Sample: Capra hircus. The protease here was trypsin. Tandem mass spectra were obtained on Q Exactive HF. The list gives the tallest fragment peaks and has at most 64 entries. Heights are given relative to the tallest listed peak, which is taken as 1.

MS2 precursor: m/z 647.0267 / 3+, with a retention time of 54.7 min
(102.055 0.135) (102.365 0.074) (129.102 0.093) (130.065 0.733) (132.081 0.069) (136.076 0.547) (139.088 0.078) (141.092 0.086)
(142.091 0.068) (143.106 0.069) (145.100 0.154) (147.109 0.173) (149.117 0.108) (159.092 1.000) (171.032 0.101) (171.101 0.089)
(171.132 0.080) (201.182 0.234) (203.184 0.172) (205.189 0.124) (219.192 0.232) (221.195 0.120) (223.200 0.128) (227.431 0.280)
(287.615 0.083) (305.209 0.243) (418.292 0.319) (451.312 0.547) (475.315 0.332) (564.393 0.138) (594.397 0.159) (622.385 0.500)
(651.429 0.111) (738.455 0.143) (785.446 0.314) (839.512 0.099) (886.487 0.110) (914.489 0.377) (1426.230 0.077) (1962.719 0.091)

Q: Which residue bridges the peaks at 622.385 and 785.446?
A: Observed difference: 163.061. Matching residue: tyrosine (Y). Residue mass: 163.063.

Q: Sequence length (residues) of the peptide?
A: 11 residues.

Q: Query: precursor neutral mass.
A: By the relation M = (m/z − 1.00728) × 3, M is 1938.058 Da.

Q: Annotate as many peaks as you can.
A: y1 +K(itraq8) at 451.312, y2 +L at 564.393, y3 +S at 651.429, y4 +S at 738.455, y5 +T at 839.512, b1 +(itraq8)-L at 418.292, b2 +G at 475.315, b3 +F at 622.385, b4 +Y at 785.446, b5 +E at 914.489, a3 at 594.397, a5 at 886.487, immonium E at 102.055, immonium Y at 136.076, immonium W at 159.092, tag ion at 305.209

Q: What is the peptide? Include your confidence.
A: (itraq8)-LGFYEWTSSLK(itraq8) (prob. 0.99)

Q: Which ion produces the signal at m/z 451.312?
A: The peak at m/z 451.312 is assigned to y1, which represents the last residue (K), charge 1+.

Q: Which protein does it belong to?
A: Alpha-galactosidase (GLA, A0A452EX54), residues 399 to 409.

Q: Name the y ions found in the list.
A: y1, y2, y3, y4 and y5.